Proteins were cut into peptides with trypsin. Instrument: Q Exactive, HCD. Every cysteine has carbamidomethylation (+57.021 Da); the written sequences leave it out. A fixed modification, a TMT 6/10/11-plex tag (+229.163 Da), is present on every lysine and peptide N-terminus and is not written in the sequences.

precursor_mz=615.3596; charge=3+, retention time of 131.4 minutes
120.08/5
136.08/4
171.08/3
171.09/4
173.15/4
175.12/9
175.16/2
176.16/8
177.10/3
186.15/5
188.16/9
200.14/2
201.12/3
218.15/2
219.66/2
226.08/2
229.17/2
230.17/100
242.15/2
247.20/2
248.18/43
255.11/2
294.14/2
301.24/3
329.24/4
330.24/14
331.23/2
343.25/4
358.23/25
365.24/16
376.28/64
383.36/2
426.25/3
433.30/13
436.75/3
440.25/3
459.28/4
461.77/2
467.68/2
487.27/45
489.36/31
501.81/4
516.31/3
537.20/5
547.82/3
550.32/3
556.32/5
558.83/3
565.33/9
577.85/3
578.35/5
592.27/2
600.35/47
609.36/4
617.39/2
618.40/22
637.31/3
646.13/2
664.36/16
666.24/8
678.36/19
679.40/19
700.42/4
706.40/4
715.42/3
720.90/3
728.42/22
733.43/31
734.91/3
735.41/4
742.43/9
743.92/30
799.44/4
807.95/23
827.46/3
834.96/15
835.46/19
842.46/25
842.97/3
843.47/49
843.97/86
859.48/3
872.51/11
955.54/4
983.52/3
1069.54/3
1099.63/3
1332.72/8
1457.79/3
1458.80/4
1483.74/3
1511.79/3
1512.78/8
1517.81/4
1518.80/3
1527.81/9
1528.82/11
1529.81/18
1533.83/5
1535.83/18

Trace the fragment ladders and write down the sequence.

The precursor m/z of 615.3596 at charge 3+ translates to a neutral mass of 1843.057 Da.

y ions in order from the C-terminus, measured from water plus a proton (19.018):
y1 376.28: +357.26 = K(+229.16)
y2 489.36: +113.08 = L/I
y3 618.40: +129.04 = E
y4 733.43: +115.03 = D
Mass difference, last y ion to MH+: 1110.63 = residues left unassigned

Beginning at a proton (1.007), read the b ions from the N-terminus:
b1 358.23: +357.22 = Q with the terminal +229.16
b2 487.27: +129.04 = E
b3 600.35: +113.08 = L/I
b4 728.42: +128.07 = Q
b5 842.46: +114.04 = N
b6 955.54: +113.08 = L/I

From b 955.54, y 733.43 and the neutral mass: 156.10 = R

The match is QELQNLRDEIK (calculated mass 1843.057 Da). Caveat: nothing in these steps tells L from I.

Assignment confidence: secure
Marked peaks: tag ion = 230.17, y1 = 376.28, b3 = 600.35, b2 = 487.27, y4 = 733.43, y2 = 489.36, b5 = 842.46, b1 = 358.23, b4 = 728.42, y3 = 618.40, b9^2+ = 678.36, y9^2+ = 679.40, a1 = 330.24, y5-17 = 872.51, b7^2+ = 556.32, y10-17^2+ = 735.41, b6 = 955.54, a2 = 459.28, y6^2+ = 501.81, a4 = 700.42, precursor-18^3+ = 609.36, y7-17 = 1099.63, b10^2+ = 734.91, y4-18 = 715.42, y5-17^2+ = 436.75, y7^2+ = 558.83, y7-17^2+ = 550.32, internal LQ = 242.15